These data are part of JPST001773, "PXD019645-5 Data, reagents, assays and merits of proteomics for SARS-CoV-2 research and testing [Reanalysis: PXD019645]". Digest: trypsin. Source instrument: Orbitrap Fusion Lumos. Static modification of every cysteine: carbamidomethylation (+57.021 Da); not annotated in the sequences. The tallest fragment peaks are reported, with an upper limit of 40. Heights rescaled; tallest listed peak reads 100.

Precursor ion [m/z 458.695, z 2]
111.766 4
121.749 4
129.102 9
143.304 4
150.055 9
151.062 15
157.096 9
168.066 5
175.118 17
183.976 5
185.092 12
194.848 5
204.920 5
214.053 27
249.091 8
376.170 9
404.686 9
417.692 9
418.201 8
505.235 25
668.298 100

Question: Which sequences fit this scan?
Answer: {"TM[Oxidation]YSQDR": "99%"}

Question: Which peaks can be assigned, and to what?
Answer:
175.118  y(1)
418.201  y(3)
505.235  y(4)
668.298  y(5)
249.091  b(2)
185.092  b(2)-CH4SO

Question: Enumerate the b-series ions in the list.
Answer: b2.

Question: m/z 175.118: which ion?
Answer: It is y(1) at m/z 175.118: the last residue (R), charge 1+.